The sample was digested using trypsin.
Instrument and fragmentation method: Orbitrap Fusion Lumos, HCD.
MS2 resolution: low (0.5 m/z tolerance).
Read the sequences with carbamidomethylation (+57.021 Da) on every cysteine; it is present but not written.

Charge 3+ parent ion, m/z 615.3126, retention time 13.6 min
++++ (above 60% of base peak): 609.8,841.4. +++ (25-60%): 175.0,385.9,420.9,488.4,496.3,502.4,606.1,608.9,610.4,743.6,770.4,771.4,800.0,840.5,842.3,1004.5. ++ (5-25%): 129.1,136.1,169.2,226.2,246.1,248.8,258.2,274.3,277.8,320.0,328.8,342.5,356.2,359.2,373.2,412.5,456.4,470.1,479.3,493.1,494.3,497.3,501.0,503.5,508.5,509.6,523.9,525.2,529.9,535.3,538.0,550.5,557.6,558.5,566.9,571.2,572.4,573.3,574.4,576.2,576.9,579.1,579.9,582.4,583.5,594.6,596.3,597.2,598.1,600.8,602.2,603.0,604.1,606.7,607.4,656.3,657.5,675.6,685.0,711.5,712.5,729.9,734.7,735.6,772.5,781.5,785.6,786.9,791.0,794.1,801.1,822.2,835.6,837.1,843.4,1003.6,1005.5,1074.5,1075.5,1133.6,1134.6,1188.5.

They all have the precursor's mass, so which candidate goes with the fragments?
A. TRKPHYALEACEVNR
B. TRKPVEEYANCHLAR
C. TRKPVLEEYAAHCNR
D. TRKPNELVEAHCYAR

TRKPVEEYANCHLAR (B). Matched fragment ions of the b and y series: 7 for A, 31 for B, 13 for C and 13 for D.

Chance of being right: 0.99
Fragment annotation:
imm(Y)	136.1
y1	175.0
y2	246.1
y4++	248.8
b2	258.2
b6++	356.2
y3	359.2
y6++	385.9
b7++	420.9
y4	496.3
b8++	502.4
b9++	538.0
b5	582.4
y5	656.3
b6	711.5
y12++	729.9
b12++	743.6
y6	770.4
y6 iso1	771.4
y13++	794.1
b13++	800.0
b14++	835.6
b7	840.5
y7	841.4
y7 iso1	842.3
b8	1003.6
y8	1004.5
y8 iso1	1005.5
b9	1074.5
b10	1188.5